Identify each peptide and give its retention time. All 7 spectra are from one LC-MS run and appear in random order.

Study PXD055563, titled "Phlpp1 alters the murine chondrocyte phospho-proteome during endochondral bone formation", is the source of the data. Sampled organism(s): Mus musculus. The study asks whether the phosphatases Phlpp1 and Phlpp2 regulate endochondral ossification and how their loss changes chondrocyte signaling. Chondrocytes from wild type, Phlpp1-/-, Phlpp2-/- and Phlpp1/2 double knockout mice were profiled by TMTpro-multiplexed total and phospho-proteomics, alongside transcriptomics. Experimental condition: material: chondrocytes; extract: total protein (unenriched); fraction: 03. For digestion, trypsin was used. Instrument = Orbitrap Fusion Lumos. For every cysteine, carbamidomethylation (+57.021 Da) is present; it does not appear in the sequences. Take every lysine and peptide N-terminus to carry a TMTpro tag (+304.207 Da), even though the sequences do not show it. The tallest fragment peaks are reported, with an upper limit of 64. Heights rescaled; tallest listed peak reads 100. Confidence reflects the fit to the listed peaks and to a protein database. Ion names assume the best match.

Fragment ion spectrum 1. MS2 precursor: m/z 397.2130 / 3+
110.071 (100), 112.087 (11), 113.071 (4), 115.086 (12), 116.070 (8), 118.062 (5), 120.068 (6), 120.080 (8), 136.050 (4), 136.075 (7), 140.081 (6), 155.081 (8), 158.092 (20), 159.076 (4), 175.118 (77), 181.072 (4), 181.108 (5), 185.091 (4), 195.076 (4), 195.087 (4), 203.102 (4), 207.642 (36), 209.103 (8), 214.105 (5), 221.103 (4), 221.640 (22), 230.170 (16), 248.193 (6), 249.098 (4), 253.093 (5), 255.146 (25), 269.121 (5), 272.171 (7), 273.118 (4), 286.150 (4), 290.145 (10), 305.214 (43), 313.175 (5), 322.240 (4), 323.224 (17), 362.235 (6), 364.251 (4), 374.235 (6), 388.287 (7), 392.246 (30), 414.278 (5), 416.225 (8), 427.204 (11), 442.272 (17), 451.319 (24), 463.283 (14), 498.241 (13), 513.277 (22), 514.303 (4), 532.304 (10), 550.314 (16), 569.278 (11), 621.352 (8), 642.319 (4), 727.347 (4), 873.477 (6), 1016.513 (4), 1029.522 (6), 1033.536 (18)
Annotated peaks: [(175.118, "y1"), (290.145, "y2"), (427.204, "y3"), (214.105, "y3++"), (498.241, "y4"), (569.278, "y5"), (727.347, "y7"), (392.246, "b1"), (463.283, "b2"), (550.314, "b3"), (621.352, "b4"), (158.092, "y1-NH3"), (273.118, "y2-NH3"), (532.304, "b3-H2O"), (364.251, "a1"), (159.076, "int(AS)"), (181.108, "int(AH-CO)"), (209.103, "int(AH)"), (253.093, "int(HD)"), (110.071, "imm. H"), (112.087, "imm. R-NH3"), (305.214, "intact tag")]
Peptide candidates:
1) SASAAAHDR - 99%
tR = 15.7 min

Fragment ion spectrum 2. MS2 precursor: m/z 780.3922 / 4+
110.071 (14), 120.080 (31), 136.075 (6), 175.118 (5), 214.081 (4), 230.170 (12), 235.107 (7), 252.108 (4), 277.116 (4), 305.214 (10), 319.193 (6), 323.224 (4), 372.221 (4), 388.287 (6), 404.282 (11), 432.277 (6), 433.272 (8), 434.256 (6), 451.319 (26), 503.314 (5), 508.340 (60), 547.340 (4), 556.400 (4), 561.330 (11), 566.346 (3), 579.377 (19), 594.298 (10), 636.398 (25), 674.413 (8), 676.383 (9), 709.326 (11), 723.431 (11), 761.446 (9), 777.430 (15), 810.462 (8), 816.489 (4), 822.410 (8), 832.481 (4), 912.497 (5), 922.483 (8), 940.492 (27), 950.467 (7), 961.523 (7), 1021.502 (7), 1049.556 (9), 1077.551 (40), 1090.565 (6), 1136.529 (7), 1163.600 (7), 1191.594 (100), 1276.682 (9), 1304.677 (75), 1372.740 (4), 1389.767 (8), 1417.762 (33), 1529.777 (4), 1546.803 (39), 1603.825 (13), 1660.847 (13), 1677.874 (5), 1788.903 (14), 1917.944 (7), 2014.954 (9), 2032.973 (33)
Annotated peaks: [(451.319, "y1"), (508.340, "y2"), (579.377, "y3"), (636.398, "y4"), (723.431, "y5"), (810.462, "y6"), (1021.502, "y17++"), (434.256, "b1"), (547.340, "b2"), (676.383, "b3"), (777.430, "b4"), (940.492, "b5"), (1077.551, "b6"), (1191.594, "b7"), (1304.677, "b8"), (1417.762, "b9"), (1546.803, "b10"), (1603.825, "b11"), (1660.847, "b12"), (1788.903, "b13"), (1917.944, "b14"), (2032.973, "b15"), (922.483, "b5-H2O"), (1529.777, "b10-NH3"), (822.410, "b12-NH3++"), (950.467, "b14-H2O++"), (2014.954, "b15-H2O"), (912.497, "a5"), (1049.556, "a6"), (1163.600, "a7"), (1276.682, "a8"), (1389.767, "a9"), (252.108, "int(HN)"), (277.116, "int(FE)"), (110.071, "imm. H"), (120.080, "imm. F"), (136.075, "imm. Y"), (305.214, "intact tag")]
Peptide candidates:
1) EIETYHNLLEGGQEDFESSGAGK - 99%
tR = 87.9 min

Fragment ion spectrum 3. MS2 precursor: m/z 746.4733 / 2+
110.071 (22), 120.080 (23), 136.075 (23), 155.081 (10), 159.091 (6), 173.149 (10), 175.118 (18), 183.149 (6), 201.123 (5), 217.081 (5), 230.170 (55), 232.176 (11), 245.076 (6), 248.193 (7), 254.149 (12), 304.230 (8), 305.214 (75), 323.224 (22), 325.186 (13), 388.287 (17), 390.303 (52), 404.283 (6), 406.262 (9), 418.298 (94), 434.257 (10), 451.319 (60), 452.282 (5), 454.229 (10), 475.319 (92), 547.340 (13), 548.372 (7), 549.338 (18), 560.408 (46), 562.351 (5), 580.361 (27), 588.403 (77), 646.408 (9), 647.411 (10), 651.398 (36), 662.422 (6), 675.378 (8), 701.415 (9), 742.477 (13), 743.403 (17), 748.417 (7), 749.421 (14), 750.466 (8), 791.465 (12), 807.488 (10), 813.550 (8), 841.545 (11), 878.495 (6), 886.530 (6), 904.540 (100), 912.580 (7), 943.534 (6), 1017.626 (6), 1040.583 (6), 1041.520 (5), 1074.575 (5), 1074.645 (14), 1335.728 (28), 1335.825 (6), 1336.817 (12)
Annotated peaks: [(451.319, "y1"), (580.361, "y2"), (651.398, "y3"), (750.466, "y4"), (807.488, "y5"), (904.540, "y6"), (1017.626, "y7"), (1074.645, "y8"), (418.298, "b1"), (475.319, "b2"), (588.403, "b3"), (742.477, "b5"), (841.545, "b6"), (912.580, "b7"), (562.351, "y2-H2O"), (886.530, "y6-H2O"), (390.303, "a1"), (560.408, "a3"), (813.550, "a6"), (155.081, "int(PG)"), (254.149, "int(PGV)"), (325.186, "int(GLPG)"), (454.229, "int(PGVAE)"), (305.214, "intact tag")]
Peptide candidates:
1) IGLPGVAEK - 99%
tR = 86.5 min

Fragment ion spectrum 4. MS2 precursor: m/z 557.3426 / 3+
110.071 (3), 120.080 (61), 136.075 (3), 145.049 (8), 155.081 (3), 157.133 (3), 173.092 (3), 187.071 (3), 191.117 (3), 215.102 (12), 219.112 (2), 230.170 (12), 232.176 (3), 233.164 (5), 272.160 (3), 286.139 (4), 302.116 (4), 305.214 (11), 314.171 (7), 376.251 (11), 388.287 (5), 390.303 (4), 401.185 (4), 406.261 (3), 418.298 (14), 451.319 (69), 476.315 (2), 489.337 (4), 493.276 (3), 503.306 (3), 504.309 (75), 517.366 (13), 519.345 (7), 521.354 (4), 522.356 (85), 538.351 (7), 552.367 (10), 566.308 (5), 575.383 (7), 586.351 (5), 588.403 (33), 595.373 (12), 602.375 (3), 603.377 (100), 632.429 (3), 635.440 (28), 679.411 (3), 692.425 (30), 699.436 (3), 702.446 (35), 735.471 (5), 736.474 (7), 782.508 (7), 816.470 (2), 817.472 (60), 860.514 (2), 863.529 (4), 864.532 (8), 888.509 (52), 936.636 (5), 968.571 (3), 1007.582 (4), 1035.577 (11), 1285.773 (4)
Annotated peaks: [(451.319, "y1"), (522.356, "y2"), (635.440, "y3"), (782.508, "y4"), (968.571, "y6"), (376.251, "b1"), (504.309, "b2"), (603.377, "b3"), (702.446, "b4"), (817.472, "b5"), (888.509, "b6"), (1035.577, "b7"), (586.351, "b3-NH3"), (476.315, "a2"), (575.383, "a3"), (860.514, "a6"), (1007.582, "a7"), (187.071, "int(DA)"), (191.117, "int(AF-CO)"), (215.102, "int(VD)"), (219.112, "int(AF)"), (286.139, "int(VDA)"), (314.171, "int(VVD)"), (120.080, "imm. F"), (305.214, "intact tag")]
Peptide candidates:
1) AQVVDAFLAK - 99%
tR = 104.4 min

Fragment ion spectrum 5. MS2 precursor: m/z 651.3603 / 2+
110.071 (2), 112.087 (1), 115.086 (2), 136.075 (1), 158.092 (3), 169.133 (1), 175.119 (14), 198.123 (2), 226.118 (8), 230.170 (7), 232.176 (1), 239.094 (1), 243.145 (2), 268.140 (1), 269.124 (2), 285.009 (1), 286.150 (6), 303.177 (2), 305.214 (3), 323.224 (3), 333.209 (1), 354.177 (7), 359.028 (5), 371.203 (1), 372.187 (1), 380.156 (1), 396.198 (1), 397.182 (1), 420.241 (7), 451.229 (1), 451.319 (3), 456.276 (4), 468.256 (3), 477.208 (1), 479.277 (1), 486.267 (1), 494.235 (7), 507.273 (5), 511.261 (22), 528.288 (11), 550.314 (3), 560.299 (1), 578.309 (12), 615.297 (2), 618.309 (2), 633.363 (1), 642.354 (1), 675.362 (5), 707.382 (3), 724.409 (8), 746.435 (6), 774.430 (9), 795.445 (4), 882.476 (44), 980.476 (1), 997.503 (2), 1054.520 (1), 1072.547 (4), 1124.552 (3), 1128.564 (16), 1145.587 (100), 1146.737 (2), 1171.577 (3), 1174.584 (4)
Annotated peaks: [(175.119, "y1"), (303.177, "y2"), (528.288, "y4"), (724.409, "y6"), (795.445, "y7"), (882.476, "y8"), (420.241, "b1"), (507.273, "b2"), (578.309, "b3"), (675.362, "b4"), (774.430, "b5"), (158.092, "y1-NH3"), (286.150, "y2-NH3"), (511.261, "y4-NH3"), (707.382, "y6-NH3"), (560.299, "b3-H2O"), (479.277, "a2"), (550.314, "a3"), (746.435, "a5"), (642.354, "parent-H2O++"), (198.123, "int(PQ-CO)"), (226.118, "int(PQ)"), (354.177, "int(PQQ)"), (112.087, "imm. R-NH3"), (305.214, "intact tag")]
Peptide candidates:
1) DSAPVPQQR - 99%
tR = 34.3 min

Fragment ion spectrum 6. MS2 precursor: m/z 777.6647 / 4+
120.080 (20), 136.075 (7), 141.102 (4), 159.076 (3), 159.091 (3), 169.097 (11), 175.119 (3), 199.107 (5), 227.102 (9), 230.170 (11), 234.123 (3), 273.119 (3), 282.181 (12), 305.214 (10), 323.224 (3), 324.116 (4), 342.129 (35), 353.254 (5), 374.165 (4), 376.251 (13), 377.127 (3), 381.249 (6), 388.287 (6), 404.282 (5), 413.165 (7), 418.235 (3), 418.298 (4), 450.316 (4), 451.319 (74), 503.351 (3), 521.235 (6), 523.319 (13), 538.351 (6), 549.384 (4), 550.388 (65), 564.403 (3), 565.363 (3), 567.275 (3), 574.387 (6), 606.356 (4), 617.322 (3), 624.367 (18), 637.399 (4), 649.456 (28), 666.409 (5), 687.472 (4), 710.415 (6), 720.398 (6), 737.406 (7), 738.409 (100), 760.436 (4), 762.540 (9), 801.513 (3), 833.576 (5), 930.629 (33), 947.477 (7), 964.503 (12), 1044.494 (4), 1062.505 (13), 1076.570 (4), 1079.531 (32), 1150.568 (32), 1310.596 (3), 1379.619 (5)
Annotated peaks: [(451.319, "y1"), (550.388, "y2"), (649.456, "y3"), (762.540, "y4"), (833.576, "y5"), (930.629, "y6"), (376.251, "b1"), (523.319, "b2"), (624.367, "b3"), (738.409, "b4"), (964.503, "b6"), (1079.531, "b7"), (1150.568, "b8"), (1310.596, "b9"), (666.409, "y10-H2O++"), (606.356, "b3-H2O"), (720.398, "b4-H2O"), (947.477, "b6-NH3"), (1062.505, "b7-NH3"), (1379.619, "b10-H2O"), (710.415, "a4"), (141.102, "int(PA-CO)"), (159.076, "int(SA)"), (169.097, "int(PA)"), (199.107, "int(PE-CO)"), (227.102, "int(PE)"), (273.119, "int(SAN)"), (282.181, "int(PAL)"), (324.116, "int(PED-H2O)"), (342.129, "int(PED)"), (374.165, "int(TSAN)"), (381.249, "int(PALV)"), (413.165, "int(PEDA)"), (120.080, "imm. F"), (305.214, "intact tag")]
Peptide candidates:
1) AFTNPEDACSFITSANFPALVVK - 99%
tR = 120.4 min

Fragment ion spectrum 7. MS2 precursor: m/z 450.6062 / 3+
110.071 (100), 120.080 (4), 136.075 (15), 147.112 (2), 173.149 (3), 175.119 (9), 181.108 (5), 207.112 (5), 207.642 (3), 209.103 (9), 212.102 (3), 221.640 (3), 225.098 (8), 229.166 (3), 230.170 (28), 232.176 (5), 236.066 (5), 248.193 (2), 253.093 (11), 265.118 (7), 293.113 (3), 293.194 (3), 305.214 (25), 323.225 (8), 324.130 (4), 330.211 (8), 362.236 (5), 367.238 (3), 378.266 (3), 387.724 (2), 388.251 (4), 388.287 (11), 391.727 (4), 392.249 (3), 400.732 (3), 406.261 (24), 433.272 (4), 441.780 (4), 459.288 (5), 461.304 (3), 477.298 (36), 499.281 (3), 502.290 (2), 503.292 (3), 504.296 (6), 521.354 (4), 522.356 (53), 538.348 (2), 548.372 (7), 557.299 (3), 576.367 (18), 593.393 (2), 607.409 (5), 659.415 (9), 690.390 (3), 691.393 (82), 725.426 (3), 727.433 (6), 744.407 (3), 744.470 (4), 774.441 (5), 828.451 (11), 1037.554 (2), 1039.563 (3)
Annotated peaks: [(522.356, "y2"), (659.415, "y3"), (330.211, "y3++"), (774.441, "y4"), (387.724, "y4++"), (406.261, "b1"), (477.298, "b2"), (576.367, "b3"), (691.393, "b4"), (828.451, "b5"), (459.288, "b2-H2O"), (378.266, "a1"), (548.372, "a3"), (181.108, "int(HA-CO)"), (209.103, "int(HA)"), (225.098, "int(DH-CO)"), (253.093, "int(DH)"), (324.130, "int(DHA)"), (110.071, "imm. H"), (305.214, "intact tag")]
Peptide candidates:
1) TAVDHAK - 98%
tR = 33.3 min